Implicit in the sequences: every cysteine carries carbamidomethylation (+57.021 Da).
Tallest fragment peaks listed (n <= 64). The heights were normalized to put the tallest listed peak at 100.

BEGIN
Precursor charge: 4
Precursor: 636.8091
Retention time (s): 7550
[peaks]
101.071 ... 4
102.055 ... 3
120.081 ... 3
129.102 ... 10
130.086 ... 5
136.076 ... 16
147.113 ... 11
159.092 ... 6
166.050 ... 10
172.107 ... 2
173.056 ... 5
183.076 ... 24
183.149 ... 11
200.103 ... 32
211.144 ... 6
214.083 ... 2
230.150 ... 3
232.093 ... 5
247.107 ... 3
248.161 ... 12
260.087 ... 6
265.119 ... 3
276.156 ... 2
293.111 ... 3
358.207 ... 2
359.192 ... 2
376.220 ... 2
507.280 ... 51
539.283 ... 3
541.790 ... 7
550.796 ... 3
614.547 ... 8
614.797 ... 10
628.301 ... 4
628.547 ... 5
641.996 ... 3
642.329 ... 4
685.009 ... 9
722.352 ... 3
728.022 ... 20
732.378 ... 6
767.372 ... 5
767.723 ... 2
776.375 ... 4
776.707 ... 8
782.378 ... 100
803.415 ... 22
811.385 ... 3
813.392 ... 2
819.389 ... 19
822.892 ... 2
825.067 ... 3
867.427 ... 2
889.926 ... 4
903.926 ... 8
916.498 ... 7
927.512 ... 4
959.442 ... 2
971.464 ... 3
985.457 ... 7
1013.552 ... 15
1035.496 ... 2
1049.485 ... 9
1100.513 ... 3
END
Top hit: AQYEEIAQRSRAEAESWYQTK
Reliability: 90%
Modifications: none
Error: +1.3 ppm
Matched intensity: 50%
Backbone bonds with an ion: 9 of 20
Measured neutral mass: 2543.207 Da
Residues whose order the peaks leave open: I6-W17
Peak labels: 147.113 y1+ +K; 248.161 y2+ +T; 376.220 y3+ +Q; 539.283 y4+ +Y; 641.996 y16+++; 685.009 y17+++ +E; 728.022 y18+++ +E; 782.378 y19+++ +Y; 825.067 y20+++ +Q; 200.103 b2+ +AQ; 129.102 y1-H2O+; 130.086 y1-NH3+; 230.150 y2-H2O+; 358.207 y3-H2O+; 359.192 y3-NH3+; 183.076 b2-NH3+; 172.107 a2+; 265.119 internal YE-CO; 293.111 internal YE; 101.071 Imm-Q; 102.055 Imm-E; 136.076 Imm-Y; 159.092 Imm-W; 642.329 y16+++ 13C

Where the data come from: The biological material was derived from Homo sapiens. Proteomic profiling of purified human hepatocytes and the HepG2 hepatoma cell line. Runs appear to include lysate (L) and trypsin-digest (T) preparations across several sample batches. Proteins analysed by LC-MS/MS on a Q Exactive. Experimental condition: method: Q Exactive, LC-MS/MS. Digest: trypsin. These are HCD spectra.